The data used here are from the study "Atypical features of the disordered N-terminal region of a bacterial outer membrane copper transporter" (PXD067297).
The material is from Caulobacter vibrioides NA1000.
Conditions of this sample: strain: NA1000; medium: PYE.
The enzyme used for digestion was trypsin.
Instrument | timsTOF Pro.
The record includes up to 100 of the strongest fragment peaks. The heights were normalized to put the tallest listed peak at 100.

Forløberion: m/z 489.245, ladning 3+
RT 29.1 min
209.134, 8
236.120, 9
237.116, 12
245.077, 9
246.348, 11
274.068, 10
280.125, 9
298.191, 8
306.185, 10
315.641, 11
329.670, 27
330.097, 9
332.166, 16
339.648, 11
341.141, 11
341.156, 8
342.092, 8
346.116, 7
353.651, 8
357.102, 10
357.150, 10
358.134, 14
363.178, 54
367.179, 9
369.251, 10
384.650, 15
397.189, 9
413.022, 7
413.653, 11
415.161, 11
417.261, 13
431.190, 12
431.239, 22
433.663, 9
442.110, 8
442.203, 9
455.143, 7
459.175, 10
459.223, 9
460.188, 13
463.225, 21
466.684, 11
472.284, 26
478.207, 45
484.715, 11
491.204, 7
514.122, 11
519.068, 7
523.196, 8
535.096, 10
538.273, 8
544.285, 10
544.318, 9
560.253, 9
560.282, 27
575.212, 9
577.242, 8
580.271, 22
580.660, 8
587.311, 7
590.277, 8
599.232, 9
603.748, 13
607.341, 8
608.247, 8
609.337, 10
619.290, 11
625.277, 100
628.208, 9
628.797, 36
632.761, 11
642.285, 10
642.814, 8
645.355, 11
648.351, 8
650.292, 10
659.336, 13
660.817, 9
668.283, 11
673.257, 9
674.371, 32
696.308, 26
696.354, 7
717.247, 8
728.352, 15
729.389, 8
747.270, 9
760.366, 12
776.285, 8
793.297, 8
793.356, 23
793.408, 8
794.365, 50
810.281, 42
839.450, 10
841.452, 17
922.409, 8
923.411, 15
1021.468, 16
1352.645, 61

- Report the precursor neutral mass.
  (m/z − 1.00728) × 3 = 1464.713 Da.

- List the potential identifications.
  LPPHVEPAFDGMR, 99%

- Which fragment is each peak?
  339.648 y6-H2O++; 363.178 y3; 397.189 y7++; 431.190 internal-PAFD; 431.239 internal-PPHV; 460.188 y4-H2O; 463.225 internal-PHVE; 478.207 y4; 544.318 b5; 560.282 internal-PPHVE; 608.247 y5-NH3; 619.290 y11-H2O++; 625.277 y5; 696.308 y6; 793.356 y7; 841.452 b8; 922.409 y8; 1021.468 y9; 1352.645 y12

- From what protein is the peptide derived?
  Metal-dependent hydrolase (CCNA_01897, A0A0H3C7N9), residues 253 to 265.

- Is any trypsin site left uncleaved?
  None present.

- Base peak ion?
  Peak at m/z 625.277, assigned y5: the last 5 residues (FDGMR), charge 1+.

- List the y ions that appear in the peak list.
  y3, y4, y5, y6, y7, y8, y9 and y12.